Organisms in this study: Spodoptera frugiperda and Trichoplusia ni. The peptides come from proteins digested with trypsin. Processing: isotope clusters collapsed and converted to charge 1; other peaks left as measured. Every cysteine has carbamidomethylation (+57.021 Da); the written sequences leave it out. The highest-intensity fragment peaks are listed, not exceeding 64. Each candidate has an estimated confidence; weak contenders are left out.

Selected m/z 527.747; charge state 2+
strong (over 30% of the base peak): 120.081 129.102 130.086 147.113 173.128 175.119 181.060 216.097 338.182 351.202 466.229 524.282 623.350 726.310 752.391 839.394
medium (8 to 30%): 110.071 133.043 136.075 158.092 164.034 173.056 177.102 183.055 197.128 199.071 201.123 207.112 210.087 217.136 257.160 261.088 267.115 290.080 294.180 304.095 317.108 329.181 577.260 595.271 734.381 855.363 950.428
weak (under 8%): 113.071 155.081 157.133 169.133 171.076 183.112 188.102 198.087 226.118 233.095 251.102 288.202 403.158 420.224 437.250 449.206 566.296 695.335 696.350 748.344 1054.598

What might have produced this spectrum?
SQLMEN(deam)GFK 99%

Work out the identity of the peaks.
Imm-F	120.081
y1-H2O	129.102
y1-NH3	130.086
y1	147.113
a2	188.102
b2-H2O	198.087
b2-NH3	199.071
b2	216.097
y2	294.180
b3	329.181
y3	351.202
y4-NH3	449.206
y4	466.229
y5-H2O	577.260
y5	595.271
y6	726.310
y7	839.394
y8-NH3	950.428

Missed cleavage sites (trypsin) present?
None.

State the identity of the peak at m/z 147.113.
The signal at m/z 147.113 corresponds to y1, namely the last residue (K), charge 1+.

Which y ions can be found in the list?
y1, y2, y3, y4, y5, y6 and y7.

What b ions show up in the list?
b2 and b3.